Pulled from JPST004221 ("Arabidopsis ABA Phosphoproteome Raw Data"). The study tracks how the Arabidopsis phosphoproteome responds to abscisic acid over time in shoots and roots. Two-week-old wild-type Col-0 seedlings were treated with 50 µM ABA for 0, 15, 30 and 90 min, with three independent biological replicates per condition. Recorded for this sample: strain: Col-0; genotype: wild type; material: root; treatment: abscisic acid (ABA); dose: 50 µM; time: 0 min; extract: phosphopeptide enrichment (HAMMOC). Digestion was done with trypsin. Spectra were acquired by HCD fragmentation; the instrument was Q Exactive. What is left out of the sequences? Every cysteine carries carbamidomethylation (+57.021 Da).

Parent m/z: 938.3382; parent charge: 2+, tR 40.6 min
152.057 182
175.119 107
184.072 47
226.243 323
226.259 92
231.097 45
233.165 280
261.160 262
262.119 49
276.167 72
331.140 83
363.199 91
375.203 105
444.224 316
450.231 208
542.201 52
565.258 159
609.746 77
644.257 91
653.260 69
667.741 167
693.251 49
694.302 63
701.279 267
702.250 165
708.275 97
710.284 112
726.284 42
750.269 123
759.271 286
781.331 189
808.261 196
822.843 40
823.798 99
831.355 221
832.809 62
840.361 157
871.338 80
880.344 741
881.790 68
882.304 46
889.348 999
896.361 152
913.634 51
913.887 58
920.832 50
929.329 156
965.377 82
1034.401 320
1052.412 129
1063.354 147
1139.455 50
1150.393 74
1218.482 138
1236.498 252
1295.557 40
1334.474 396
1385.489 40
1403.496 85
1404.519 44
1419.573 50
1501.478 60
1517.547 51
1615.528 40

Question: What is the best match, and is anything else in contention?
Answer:
1) IFNS(+79.97)PSSS(+79.97)DSEDSSTR [95%]

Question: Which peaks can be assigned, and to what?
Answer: {"175.119": "y_1", "276.167": "y_2", "363.199": "y_3", "450.231": "y_4", "565.258": "y_5", "694.302": "y_6", "781.331": "y_7", "896.361": "y_8", "1063.354": "y_9", "1150.393": "y_10", "1334.474": "y_12", "667.741": "y_12^2+", "1501.478": "y_13", "1615.528": "y_14", "808.261": "y_14^2+", "881.790": "y_15^2+", "261.160": "b_2", "375.203": "b_3", "542.201": "b_4", "726.284": "b_6", "965.377": "y_9-H3PO4", "1052.412": "y_10-H3PO4", "1139.455": "y_11-H3PO4", "1236.498": "y_12-H3PO4", "1403.496": "y_13-H3PO4", "702.250": "y_13-H3PO4^2+", "1517.547": "y_14-H3PO4", "759.271": "y_14-H3PO4^2+", "832.809": "y_15-H3PO4^2+", "444.224": "b_4-H3PO4", "708.275": "b_6-H2O", "233.165": "a_2", "889.348": "precursor-H3PO4^2+", "929.329": "precursor-H2O^2+", "262.119": "int(FN)"}

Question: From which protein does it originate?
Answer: Gb|AAF19572.1 (Q9FF64), residues 162 to 177 (other genes whose proteins hold it: 1).

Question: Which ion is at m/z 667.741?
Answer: m/z 667.741 is y_12^2+: the last 12 residues (PSSSDSEDSSTR), charge 2+.

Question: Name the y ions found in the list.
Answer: y1, y2, y3, y4, y5, y6, y7, y8, y9, y10, y12, y13, y14 and y15.